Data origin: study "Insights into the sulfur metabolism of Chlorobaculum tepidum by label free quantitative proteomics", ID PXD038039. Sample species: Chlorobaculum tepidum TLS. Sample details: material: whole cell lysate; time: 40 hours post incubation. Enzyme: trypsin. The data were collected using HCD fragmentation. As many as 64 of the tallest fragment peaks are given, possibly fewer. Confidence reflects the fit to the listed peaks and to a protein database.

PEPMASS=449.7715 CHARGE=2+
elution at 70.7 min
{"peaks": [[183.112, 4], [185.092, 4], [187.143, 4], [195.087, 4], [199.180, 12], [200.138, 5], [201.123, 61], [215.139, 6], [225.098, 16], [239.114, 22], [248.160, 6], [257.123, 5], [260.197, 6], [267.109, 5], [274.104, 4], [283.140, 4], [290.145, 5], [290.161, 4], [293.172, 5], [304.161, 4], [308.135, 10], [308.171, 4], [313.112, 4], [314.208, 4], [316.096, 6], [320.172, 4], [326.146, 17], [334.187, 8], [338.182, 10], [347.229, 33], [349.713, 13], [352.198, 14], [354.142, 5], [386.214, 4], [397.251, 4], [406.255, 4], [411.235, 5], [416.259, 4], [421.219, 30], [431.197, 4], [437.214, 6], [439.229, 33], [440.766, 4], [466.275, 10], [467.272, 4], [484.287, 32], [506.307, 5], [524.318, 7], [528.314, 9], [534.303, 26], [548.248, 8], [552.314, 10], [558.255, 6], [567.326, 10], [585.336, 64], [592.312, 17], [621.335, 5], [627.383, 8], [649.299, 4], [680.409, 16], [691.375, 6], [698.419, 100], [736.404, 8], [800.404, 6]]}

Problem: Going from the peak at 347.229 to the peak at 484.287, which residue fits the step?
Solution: The match is histidine (H): gap 137.058, residue mass 137.059.

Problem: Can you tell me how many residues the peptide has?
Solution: 8 residues in total.

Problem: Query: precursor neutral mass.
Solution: 897.528 Da, found by subtracting 1.00728 from the m/z and multiplying the difference by 2.

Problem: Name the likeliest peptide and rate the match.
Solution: SLLTHSIK (confidence 0.99)

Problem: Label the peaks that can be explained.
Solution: 183.112 (b2-H2O), 187.143 (internal LT-CO), 201.123 (b2), 215.139 (internal LT), 225.098 (internal HS), 239.114 (internal TH), 260.197 (y2), 293.172 (y5^2), 308.135 (internal THS-H2O), 314.208 (b3), 320.172 (internal HSI-H2O), 326.146 (internal THS), 334.187 (internal LTH-H2O), 338.182 (internal HSI), 347.229 (y3), 349.713 (y6^2), 352.198 (internal LTH), 406.255 (y7^2), 439.229 (internal LTHS), 440.766 (precursor-H2O^2), 466.275 (y4-H2O), 484.287 (y4), 524.318 (a5), 534.303 (b5-H2O), 552.314 (b5), 567.326 (y5-H2O), 585.336 (y5), 621.335 (b6-H2O), 680.409 (y6-H2O), 698.419 (y6)